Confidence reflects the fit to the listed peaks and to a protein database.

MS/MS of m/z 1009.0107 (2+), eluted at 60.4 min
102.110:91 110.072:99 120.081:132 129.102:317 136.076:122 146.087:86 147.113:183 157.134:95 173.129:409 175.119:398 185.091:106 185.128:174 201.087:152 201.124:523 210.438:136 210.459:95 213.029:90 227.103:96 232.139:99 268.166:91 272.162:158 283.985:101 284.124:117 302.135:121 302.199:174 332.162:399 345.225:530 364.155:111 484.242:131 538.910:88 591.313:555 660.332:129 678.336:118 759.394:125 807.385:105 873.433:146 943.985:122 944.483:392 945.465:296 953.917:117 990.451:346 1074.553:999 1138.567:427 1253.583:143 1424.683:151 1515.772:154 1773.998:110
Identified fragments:
mz,ion
147.113,y1 +K
591.313,y5
807.385,y7 +ES
1074.553,y10 +PGI
1515.772,y15
873.433,y17++ +ET
201.124,b2 +TV
272.162,b3 +A
129.102,y1-H2O
660.332,y6-H2O
484.242,b5-H2O
173.129,a2
268.166,PGI internal
284.124,AET-H2O internal
302.135,AET internal
120.081,imm. F
Ranked matches: {"TVAETPSTGVPGIESPAFEK": "very likely"}
Modified residues: none
Monoisotopic mass: 2016.0052 Da
Intensity explained: 43%
Bond coverage: 7 of 19
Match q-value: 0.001
Protein match: Uncharacterized protein (PHATRDRAFT_50191, B7GD91)
Taxon: Phaeodactylum tricornutum
Neutral mass: 2016.007 Da
Apparently also in the isolation window: AIM[+15.9949]LM[+15.9949]GLDGHANVAEDIGR, charge 2, m/z 1007.98; its peaks: y1 175.119, b2 185.128, y2 232.139, b3 332.162, y3 345.225, y9 944.483, y11 1138.567, y12 1253.583

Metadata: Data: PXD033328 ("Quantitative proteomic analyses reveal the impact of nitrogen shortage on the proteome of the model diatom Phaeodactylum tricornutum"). This sample is of Phaeodactylum tricornutum origin. Experimental condition: strain: Pt1 CCMP2561; material: cells; time: 7 days. Peptides were produced with trypsin as the protease. Peptides were fragmented with HCD and the spectra were recorded on Q Exactive HF.